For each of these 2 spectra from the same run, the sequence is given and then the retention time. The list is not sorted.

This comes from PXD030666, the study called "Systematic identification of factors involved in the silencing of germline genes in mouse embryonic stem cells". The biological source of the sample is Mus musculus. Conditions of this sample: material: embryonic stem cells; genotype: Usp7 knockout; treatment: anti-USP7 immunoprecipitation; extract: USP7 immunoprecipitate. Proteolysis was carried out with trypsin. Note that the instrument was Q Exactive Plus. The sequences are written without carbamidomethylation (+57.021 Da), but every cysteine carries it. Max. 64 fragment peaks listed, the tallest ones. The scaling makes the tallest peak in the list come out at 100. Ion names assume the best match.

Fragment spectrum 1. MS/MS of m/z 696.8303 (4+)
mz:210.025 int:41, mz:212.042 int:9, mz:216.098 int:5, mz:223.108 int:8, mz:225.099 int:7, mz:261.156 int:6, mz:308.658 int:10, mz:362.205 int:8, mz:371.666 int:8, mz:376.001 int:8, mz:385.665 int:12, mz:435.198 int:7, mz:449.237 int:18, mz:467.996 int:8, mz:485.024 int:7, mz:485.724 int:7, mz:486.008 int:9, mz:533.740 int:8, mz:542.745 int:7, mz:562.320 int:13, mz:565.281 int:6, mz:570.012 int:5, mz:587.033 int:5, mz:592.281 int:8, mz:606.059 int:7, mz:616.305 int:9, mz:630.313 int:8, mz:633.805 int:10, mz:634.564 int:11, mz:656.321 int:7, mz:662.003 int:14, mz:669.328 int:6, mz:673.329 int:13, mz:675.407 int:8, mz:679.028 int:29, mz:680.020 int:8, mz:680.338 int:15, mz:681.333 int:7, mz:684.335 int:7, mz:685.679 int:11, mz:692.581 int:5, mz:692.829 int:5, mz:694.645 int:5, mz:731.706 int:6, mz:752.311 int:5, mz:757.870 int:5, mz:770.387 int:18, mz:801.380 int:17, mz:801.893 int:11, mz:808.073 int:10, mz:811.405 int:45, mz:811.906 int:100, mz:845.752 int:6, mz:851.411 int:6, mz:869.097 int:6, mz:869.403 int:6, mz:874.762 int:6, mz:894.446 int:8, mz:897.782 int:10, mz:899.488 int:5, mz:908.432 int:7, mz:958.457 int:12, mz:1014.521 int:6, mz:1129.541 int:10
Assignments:
261.156 y3
362.205 y4
449.237 y5
562.320 y6
675.407 y7
899.488 y9
1014.521 y10
1129.541 y11
565.281 y11++
633.805 y12++
684.335 y13++
757.870 y14++
801.380 y15++
958.457 y18++
385.665 b7++
869.403 b8
435.198 b8++
485.724 b9++
542.745 b10++
592.281 b11++
752.311 b7-H2O
533.740 b10-H2O++
223.108 a2
692.581 precursor-NH3++++
216.098 TGG internal
692.829 precursor-NH3++++ isotope
Candidate: YSAHSSHVTNVSFTHN(deam)DSHLISTGGK
Match probability: 99%
RT (min): 73.6

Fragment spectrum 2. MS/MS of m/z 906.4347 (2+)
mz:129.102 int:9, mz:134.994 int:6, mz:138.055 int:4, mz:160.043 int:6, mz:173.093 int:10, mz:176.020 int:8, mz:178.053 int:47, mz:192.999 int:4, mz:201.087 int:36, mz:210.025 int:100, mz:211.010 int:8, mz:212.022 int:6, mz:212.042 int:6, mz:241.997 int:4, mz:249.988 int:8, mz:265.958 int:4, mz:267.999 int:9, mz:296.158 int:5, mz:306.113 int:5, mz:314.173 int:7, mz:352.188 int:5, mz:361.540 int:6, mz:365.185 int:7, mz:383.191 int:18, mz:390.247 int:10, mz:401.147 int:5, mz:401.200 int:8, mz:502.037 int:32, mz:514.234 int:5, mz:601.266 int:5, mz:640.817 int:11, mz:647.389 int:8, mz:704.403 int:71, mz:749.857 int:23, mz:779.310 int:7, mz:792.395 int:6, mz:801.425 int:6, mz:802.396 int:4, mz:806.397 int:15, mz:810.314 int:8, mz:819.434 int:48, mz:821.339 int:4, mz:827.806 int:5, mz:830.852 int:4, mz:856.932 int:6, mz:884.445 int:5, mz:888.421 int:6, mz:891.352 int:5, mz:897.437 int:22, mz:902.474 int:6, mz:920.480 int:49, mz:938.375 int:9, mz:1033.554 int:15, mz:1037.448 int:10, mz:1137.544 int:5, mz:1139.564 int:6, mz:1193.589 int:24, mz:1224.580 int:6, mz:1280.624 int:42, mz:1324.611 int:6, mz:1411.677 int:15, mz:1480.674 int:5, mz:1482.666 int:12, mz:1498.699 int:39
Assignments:
390.247 y3
647.389 y6
704.403 y7
819.434 y8
920.480 y9
1033.554 y10
1193.589 y11
1280.624 y12
640.817 y12++
1411.677 y13
1498.699 y14
749.857 y14++
806.397 y15++
201.087 b2
314.173 b3
401.200 b4
779.310 b7
129.102 y1-H2O
801.425 y8-H2O
802.396 y8-NH3
902.474 y9-H2O
1480.674 y14-H2O
296.158 b3-H2O
383.191 b4-H2O
514.234 b5-H2O
601.266 b6-H2O
173.093 a2
897.437 precursor-H2O++
306.113 SMS internal
Candidate: EAISMSCITN(deam)GSGISRK
Match probability: 99%
RT (min): 84.9